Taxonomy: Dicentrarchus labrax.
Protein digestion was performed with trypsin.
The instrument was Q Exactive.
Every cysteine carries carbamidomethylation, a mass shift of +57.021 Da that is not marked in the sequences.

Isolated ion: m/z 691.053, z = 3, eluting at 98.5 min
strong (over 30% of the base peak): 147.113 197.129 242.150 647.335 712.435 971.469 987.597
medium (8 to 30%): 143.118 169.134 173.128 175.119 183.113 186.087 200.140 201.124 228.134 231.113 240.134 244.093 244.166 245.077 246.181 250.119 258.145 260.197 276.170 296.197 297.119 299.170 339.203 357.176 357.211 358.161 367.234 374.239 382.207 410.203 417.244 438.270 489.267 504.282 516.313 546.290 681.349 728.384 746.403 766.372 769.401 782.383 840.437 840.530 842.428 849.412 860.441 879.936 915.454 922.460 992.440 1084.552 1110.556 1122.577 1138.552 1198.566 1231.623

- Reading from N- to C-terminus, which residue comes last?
  Lysine, symbol K.

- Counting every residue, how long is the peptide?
  It has 18 residues.

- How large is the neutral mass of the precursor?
  Multiplying (m/z − 1.00728) by 3 gives a neutral mass of 2070.137 Da.

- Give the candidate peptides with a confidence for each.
  KELDELNELFKPVVAAQK [secure]

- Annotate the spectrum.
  {"712.435": "y7", "147.113": "y1", "242.150": "internal VAA", "971.469": "b8", "987.597": "y9", "240.134": "b2-18", "1231.623": "b10", "258.145": "b2", "1084.552": "b9", "417.244": "y4", "367.234": "internal PVVA", "728.384": "b6", "840.530": "y8", "516.313": "y5", "296.197": "internal PVV", "358.161": "internal ELD", "357.176": "internal ELN", "842.428": "b7", "438.270": "internal PVVAA"}

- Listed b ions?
  b2, b6, b7, b8, b9 and b10.

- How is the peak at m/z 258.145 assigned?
  The ion b2 accounts for m/z 258.145: the first 2 residues (KE), charge 1+.

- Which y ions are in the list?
  y1, y4, y5, y7, y8 and y9.